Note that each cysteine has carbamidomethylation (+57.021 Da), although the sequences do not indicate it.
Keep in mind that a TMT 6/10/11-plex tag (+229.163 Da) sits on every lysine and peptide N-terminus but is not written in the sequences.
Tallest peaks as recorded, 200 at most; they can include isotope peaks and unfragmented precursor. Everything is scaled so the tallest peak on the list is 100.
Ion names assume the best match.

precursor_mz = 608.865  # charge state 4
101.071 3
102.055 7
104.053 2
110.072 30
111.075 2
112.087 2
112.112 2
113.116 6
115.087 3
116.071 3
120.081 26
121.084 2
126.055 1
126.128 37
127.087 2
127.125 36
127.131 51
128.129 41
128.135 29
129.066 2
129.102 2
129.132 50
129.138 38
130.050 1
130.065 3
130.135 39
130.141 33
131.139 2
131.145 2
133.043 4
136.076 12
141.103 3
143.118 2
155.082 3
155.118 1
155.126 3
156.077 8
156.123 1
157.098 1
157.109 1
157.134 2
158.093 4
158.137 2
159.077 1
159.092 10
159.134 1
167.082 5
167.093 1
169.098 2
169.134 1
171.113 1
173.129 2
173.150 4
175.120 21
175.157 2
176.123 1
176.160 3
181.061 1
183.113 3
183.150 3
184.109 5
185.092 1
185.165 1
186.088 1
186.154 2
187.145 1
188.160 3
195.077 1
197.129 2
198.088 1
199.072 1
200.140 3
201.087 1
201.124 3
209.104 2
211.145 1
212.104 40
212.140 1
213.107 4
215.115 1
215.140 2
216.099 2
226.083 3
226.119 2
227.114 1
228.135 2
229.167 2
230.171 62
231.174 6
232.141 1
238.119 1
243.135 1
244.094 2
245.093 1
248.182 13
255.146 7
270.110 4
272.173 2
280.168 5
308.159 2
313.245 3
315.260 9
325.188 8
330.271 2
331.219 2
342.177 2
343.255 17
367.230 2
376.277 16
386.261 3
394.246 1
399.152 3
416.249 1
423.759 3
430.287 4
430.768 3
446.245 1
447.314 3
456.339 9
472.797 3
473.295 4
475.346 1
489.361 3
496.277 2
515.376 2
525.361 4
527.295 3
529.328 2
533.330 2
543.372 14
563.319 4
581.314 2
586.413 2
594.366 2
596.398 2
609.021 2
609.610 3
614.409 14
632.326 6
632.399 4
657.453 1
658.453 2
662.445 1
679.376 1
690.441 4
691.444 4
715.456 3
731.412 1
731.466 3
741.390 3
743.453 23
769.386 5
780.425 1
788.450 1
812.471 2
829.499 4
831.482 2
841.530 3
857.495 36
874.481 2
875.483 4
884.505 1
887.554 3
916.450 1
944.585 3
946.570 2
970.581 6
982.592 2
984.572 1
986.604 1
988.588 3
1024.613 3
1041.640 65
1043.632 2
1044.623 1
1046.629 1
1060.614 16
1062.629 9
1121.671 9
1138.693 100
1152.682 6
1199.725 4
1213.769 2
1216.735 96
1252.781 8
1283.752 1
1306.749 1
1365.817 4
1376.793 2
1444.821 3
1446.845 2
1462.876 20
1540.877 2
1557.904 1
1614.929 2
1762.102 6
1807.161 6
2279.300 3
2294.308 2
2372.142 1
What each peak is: 175.120: y1+ +R; 944.585: y8+; 472.797: y8++; 1041.640: y9+ +P; 1138.693: y10+ +P; 1365.817: y12+ +NL; 1462.876: y13+ +P; 343.255: b1+ +I; 456.339: b2+ +L; 543.372: b3+ +S; 614.409: b4+ +A; 743.453: b5+ +E; 857.495: b6+ +N; 970.581: b7+ +I; 157.109: y1-H2O+; 158.093: y1-NH3+; 1024.613: y9-NH3+; 1121.671: y10-NH3+; 525.361: b3-H2O+; 596.398: b4-H2O+; 315.260: a1+; 515.376: a3+; 586.413: a4+; 715.456: a5+; 829.499: a6+; 1216.735: prec++; 212.104: int. PGG; 228.135: int. GGL; 325.188: int. NIP; 102.055: imm. E; 112.087: imm. R-NH3; 230.171: whole tag; 126.128: tag reporter; 127.125: tag reporter; 127.131: tag reporter; 128.129: tag reporter; 128.135: tag reporter; 129.132: tag reporter; 129.138: tag reporter; 130.135: tag reporter; 130.141: tag reporter; 131.139: tag reporter; 131.145: tag reporter; 176.123: y1+ isotope; 213.107: int. PGG isotope; 231.174: whole tag isotope
Peptide matches: {"ILSAENIPNLPPGGGLAGKR": "99%"}
Modified residues: only the fixed ones
Molecular formula: C103[13C]8H188N28[15N]2O30
Monoisotopic mass: 2431.4317 Da
Intensity explained: 67%
Cleavages seen: 12 of 19
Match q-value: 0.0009
Species: Homo sapiens
Measured neutral mass: 2431.431 Da
Order not shown by the fragments: N9-L10, G13-K19

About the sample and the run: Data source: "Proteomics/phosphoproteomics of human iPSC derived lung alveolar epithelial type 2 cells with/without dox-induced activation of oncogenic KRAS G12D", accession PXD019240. Biological source: Homo sapiens. Sample details: strain: iPSC line with NKX2-1 GFP and SFTPC tdTomato reporters; material: iPSC-derived alveolar epithelial type 2 cells; genotype: doxycycline-inducible KRAS G12D in AAVS1; extract: whole proteome; tmt mix: doxycycline vs vehicle. Digestion was done with trypsin. Instrument of acquisition: Q Exactive HF-X. Peaks come from MaxQuant's processed lists, in which most multiply charged fragments are given as 1+.